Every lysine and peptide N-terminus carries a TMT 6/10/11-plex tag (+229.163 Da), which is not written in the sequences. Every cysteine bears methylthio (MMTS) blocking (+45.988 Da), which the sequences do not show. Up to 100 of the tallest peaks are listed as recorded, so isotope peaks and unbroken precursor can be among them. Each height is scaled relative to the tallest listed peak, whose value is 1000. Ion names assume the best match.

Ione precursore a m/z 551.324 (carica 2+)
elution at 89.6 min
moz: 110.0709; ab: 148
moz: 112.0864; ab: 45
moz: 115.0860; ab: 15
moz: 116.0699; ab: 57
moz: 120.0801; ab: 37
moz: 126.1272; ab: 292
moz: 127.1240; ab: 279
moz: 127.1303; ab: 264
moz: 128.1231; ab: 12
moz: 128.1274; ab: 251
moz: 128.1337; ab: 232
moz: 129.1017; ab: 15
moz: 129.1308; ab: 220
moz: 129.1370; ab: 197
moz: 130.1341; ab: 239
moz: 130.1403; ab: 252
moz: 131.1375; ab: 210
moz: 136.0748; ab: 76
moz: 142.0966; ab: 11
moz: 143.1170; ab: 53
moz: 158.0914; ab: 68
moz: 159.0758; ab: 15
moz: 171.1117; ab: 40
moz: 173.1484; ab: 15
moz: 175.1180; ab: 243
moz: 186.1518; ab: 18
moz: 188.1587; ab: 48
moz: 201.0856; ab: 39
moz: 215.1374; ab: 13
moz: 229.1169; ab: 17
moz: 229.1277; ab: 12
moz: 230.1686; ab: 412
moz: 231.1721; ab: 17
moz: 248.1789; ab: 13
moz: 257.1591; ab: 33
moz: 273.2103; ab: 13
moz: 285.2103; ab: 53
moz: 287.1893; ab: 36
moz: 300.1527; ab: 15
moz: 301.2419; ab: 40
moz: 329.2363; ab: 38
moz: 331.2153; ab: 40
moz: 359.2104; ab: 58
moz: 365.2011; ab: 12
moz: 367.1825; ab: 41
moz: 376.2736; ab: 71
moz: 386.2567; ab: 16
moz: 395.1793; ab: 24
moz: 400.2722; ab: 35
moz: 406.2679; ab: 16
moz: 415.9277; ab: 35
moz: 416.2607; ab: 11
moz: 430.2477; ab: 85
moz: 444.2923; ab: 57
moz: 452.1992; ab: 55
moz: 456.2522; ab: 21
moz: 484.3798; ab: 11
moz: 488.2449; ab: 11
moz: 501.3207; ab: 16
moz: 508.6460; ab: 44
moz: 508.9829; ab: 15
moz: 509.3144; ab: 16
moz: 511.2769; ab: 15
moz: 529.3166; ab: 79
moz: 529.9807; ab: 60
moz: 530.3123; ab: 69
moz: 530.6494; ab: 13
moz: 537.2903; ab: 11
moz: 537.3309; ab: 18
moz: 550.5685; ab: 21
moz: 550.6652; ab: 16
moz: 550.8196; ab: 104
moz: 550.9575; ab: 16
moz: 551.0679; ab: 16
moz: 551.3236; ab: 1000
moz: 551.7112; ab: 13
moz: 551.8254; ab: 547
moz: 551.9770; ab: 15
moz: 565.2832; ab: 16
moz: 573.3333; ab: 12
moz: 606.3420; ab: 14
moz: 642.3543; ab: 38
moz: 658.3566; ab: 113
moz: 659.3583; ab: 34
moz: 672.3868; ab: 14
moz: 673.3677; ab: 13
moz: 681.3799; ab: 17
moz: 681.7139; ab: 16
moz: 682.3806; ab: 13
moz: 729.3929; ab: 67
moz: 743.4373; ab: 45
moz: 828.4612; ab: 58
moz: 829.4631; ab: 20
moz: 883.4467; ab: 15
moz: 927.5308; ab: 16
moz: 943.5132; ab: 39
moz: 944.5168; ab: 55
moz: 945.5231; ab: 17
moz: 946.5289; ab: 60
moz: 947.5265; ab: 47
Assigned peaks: 112.09 imm. R-NH3, 126.13 tag reporter, 127.12 tag reporter, 127.13 tag reporter, 128.12 tag reporter, 128.13 tag reporter, 128.13 tag reporter, 129.13 tag reporter, 129.14 tag reporter, 130.13 tag reporter, 130.14 tag reporter, 131.14 tag reporter, 158.09 y1-NH3, 175.12 y1, 230.17 tag ion, 231.17 tag ion 13C, 257.16 y2-NH3, 300.15 internal AVE, 331.22 a1, 359.21 b1, 430.25 b2, 444.29 y4, 501.32 a3, 529.32 b3, 551.32 prec++, 551.83 prec++ 13C, 573.33 y5, 658.36 b4, 659.36 b4 13C, 729.39 b5, 743.44 y7, 828.46 b6, 829.46 b6 13C, 927.53 b7
Ranking:
* EAVEAVVR	99%
Modifications: only the fixed ones | Elemental formula: C45[13C]4H85N12[15N]O15 | Explained intensity: 73% | Stretches of unproven order: none

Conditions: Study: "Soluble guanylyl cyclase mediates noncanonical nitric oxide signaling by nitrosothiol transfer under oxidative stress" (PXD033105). The study covers Mus musculus and Rattus norvegicus. Proteins were proteolysed with trypsin. The mass spectrometer was Q Exactive HF.